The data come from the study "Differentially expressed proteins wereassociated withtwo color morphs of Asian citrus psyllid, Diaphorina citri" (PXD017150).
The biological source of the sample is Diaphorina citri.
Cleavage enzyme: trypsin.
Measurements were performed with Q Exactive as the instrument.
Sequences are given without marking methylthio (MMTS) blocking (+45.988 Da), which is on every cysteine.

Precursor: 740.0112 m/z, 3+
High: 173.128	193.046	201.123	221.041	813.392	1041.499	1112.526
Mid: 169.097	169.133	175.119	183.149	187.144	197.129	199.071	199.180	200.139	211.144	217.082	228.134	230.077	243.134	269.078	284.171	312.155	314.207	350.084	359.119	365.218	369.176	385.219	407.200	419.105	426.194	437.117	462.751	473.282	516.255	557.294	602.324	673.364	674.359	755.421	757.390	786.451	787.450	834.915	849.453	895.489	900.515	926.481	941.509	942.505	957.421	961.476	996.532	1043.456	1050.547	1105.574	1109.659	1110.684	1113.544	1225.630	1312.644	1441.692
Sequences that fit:
* CAESLGGIESLADLPAEMTHK, 0.99
Calculated mass: 2217.0116 Da
Mass error: +0.1 ppm
Matched intensity: 37%
Backbone bonds with an ion: 14 of 20
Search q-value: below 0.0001
From protein: cystathionine gamma-lyase (LOC103524609, A0A1S3DTY5)
Position in protein: 330-350
Precursor neutral mass: 2217.012 Da
Residues whose order the peaks leave open: C1-A2, G6-I8, P15-E17, H20-K21
Annotation:
813.39 y7
221.04 b2
1112.53 y10
193.05 a2
1041.50 y9
926.48 y8
228.13 internal LGG
1312.64 y12
407.20 y7++
385.22 y3
350.08 b3
284.17 y2
834.92 y16++
419.11 b4-H2O
1225.63 y11
437.12 b4
516.26 y4
1441.69 y13